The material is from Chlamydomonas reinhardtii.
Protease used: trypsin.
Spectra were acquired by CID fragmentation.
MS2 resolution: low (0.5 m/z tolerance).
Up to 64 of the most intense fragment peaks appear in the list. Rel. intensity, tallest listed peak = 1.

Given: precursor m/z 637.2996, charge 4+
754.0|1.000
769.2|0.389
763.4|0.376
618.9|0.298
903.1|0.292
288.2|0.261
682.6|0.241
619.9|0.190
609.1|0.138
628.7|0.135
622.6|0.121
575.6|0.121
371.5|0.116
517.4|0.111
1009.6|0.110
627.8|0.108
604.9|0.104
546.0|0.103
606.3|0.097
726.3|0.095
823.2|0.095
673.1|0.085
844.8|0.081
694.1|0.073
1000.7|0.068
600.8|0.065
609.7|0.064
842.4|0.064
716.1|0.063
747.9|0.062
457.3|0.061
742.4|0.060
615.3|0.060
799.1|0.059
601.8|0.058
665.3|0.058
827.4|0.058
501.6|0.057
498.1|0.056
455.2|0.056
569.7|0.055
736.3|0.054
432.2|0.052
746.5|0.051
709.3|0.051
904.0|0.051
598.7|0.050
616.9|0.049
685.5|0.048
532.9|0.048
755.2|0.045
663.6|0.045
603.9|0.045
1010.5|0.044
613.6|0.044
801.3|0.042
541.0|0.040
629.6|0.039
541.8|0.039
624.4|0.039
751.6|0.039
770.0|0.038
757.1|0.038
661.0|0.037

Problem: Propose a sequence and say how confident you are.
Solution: IKEEDDEGEDQPKPGHPNQDLR 99%

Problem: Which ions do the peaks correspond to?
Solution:
mz,ion
288.2,y2
517.4,y9^2+
751.6,y13^2+
844.8,y15^2+
726.3,y19^3+
769.2,y20^3+
615.3,b5
903.1,b16^2+
754.0,b20^3+
763.4,y20-H2O^3+ or y20-NH3^3+

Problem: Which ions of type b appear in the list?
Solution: b5, b16 and b20.

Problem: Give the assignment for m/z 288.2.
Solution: m/z 288.2 represents y2, namely the last 2 residues (LR), charge 1+.